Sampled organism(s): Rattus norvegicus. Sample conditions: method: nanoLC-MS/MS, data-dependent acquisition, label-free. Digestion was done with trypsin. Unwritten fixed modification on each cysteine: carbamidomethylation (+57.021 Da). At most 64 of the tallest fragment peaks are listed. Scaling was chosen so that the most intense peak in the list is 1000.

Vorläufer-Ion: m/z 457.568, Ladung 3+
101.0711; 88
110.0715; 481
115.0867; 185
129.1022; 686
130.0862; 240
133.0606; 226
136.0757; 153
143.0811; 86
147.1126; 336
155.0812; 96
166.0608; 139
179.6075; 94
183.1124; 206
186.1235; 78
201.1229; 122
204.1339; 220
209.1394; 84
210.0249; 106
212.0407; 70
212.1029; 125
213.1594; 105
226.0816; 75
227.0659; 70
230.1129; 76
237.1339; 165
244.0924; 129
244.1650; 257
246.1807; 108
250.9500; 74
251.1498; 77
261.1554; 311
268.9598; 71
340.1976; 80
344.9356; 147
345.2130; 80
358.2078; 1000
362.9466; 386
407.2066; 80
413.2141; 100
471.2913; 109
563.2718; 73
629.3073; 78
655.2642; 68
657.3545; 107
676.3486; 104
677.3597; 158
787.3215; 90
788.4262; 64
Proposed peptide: LDQNDKADIPGGK [99%]
Mods: none | Cleavages seen: 7 of 12 | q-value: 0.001 | From protein: Serpin family F member 2 (Serpinf2, A0A8I6AQI7) | Organism: Rattus norvegicus | Observed mass: 1369.682 Da
Peak identities: 101.07 = imm Q, 129.10 = y1-18, 130.09 = y1-17, 147.11 = y1, 179.61 = y4^2, 186.12 = y2-18, 201.12 = a2, 204.13 = y2, 212.10 = internal-PGG, 261.16 = y3, 340.20 = y4-18, 358.21 = y4, 471.29 = y5, 629.31 = y12^2, 657.35 = y7